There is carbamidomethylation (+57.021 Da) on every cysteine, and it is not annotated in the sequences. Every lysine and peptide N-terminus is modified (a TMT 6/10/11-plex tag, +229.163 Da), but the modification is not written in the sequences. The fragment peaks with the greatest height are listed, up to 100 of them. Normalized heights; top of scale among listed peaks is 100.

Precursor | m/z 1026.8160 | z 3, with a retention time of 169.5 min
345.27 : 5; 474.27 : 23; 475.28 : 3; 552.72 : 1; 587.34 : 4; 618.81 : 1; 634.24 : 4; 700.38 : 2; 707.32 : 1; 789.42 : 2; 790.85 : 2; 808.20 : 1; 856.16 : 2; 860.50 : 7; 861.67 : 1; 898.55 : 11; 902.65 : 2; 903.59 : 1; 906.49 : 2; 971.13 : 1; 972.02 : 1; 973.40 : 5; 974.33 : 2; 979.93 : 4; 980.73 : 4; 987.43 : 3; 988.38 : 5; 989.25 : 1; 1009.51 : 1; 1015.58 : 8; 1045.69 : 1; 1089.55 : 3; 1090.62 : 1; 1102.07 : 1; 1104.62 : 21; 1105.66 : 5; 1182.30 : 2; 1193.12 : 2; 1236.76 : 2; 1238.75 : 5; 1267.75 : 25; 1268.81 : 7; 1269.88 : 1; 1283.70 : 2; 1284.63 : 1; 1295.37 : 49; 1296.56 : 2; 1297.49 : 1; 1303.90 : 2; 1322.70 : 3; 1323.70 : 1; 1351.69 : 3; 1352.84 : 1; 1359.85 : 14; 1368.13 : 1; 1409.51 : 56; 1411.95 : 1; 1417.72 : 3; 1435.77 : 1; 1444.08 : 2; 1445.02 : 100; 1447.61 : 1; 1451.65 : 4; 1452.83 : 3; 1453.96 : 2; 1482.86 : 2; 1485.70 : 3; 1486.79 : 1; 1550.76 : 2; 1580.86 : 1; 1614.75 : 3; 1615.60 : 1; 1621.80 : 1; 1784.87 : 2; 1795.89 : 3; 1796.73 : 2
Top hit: LSEDDLAMYPSEM(ox)DFTQCLIEVAR
Assignment confidence: almost certain, 98%
Mods: oxidation on M13 | Formula: C129[13C]4H209N30[15N]O46S3 | Calculated mass: 3077.4235 Da | Mass error: +0.9 ppm | Matched intensity: 30% | From protein: E3 ubiquitin-protein ligase HERC2 (PAPYR_6903, A0ABQ8UH86) | Protein positions: 3327-3350 | Protein's organism: Paratrimastix pyriformis | Precursor neutral mass: 3077.426 Da | Residues whose order the peaks leave open: L1-L6, P10-S11, E12-M13, D14-F15, T16-Q17, V22-R24
Assigned peaks:
1267.75 → b9
474.27 → y4
1104.62 → b8
1359.85 → y23-H2O^2+
1268.81 → b9 13C
860.50 → y7
345.27 → y3
973.40 → b7
1105.66 → b8 13C
1451.65 → b11
587.34 → y5
1089.55 → y9
1351.69 → y11
475.28 → y4 13C
902.65 → b6
974.33 → b7 13C
700.38 → y6
1090.62 → y9 13C
1352.84 → y11 13C
861.67 → y7 13C
903.59 → b6 13C

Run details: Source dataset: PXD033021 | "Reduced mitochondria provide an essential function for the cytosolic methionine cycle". Sample organism: Paratrimastix pyriformis. Experimental condition: material: cells; tmt channels: differential centrifugation subcellular fractions (LOPIT). The proteins were cleaved with trypsin. The measurements used Orbitrap Fusion as the mass spectrometer and CID for fragmentation. Fragment tolerance: 0.5 m/z.